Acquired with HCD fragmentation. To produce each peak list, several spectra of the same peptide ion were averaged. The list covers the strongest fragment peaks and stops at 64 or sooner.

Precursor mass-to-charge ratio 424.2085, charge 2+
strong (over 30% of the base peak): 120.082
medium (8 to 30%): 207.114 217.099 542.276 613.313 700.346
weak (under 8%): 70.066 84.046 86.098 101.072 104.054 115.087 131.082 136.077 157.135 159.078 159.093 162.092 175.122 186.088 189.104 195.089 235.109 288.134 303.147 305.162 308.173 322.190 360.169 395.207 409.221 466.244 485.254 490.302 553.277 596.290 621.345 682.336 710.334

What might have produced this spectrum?
FSAGYRF
Estimated confidence: 0.99

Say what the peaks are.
[(120.08, "imm(F)"), (131.08, "int(SA-CO)"), (136.08, "imm(Y)"), (159.08, "int(SA)"), (207.11, "a2+"), (217.10, "b2-H2O+"), (235.11, "b2+"), (288.13, "b3-H2O+"), (305.16, "y2-NH3+"), (322.19, "y2+"), (485.25, "y3+"), (542.28, "y4+"), (596.29, "y5-NH3+"), (613.31, "y5+"), (682.34, "b6+"), (700.35, "y6+")]

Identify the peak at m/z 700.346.
It is y6+ at m/z 700.346: the last 6 residues (SAGYRF), charge 1+.

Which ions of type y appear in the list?
y2, y3, y4, y5 and y6.

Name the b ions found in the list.
b2 and b6.